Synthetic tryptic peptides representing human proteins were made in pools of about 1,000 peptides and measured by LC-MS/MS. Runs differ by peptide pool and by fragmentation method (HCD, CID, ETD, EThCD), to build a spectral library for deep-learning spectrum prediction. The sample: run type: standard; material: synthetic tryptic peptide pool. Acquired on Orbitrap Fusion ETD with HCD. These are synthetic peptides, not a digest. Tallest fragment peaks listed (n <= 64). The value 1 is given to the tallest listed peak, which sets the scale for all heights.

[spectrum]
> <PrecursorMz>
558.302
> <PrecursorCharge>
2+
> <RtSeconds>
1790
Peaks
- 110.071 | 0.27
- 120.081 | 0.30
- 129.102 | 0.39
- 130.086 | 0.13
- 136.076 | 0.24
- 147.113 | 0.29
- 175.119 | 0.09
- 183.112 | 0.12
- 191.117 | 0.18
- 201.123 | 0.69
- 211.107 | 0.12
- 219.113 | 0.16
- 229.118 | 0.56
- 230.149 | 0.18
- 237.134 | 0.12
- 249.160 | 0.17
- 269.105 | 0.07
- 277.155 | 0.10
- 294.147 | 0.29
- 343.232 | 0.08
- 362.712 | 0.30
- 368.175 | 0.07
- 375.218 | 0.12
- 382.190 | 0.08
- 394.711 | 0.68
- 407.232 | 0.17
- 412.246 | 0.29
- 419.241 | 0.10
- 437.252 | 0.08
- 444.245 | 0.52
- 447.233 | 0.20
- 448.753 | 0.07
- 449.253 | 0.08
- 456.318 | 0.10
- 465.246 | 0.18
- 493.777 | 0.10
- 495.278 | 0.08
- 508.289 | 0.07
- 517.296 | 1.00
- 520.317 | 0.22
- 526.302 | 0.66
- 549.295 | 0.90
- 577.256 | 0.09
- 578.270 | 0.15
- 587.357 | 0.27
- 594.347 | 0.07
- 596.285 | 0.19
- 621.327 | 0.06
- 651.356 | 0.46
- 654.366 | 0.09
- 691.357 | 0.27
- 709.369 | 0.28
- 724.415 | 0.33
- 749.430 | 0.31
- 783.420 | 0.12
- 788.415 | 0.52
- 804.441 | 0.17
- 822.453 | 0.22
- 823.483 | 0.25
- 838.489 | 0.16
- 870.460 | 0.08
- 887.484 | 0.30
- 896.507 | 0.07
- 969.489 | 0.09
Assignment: EVVHMLLM[+15.9949]K
Estimated probability: 99%
Modified residues: oxidation on M8
Chemical formula: C49H86N12O13S2
Matched intensity: 75%
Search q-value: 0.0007
Peptide ends: one end was not made by the enzyme
Peak identities: 549.295 is parent-H2O++, 201.123 is a2, 394.711 is y6++, 526.302 is parent-CH4SO++, 229.118 is b2, 788.415 is y6, 444.245 is y7++, 651.356 is y5, 129.102 is y1-H2O, 724.415 is y6-CH4SO, 887.484 is y7, 362.712 is y6-CH4SO++, 294.147 is y2, 147.113 is y1, 412.246 is y7-CH4SO++, 709.369 is b6, 691.357 is b6-H2O, 587.357 is y5-CH4SO, 110.071 is imm(H), 823.483 is y7-CH4SO, 822.453 is b7, 520.317 is y4, 447.233 is b4-H2O, 596.285 is b5, 230.149 is y2-CH4SO, 465.246 is b4, 804.441 is b7-H2O, 407.232 is y3, 578.270 is b5-H2O, 130.086 is y1-NH3, 237.134 is int(VH), 211.107 is b2-H2O, 456.318 is y4-CH4SO, 493.777 is y8++, 969.489 is b8, 870.460 is y7-NH3, 437.252 is a4, 495.278 is int(HMLL), 343.232 is y3-CH4SO, 382.190 is int(HML), 368.175 is int(VHM), 269.105 is int(HM)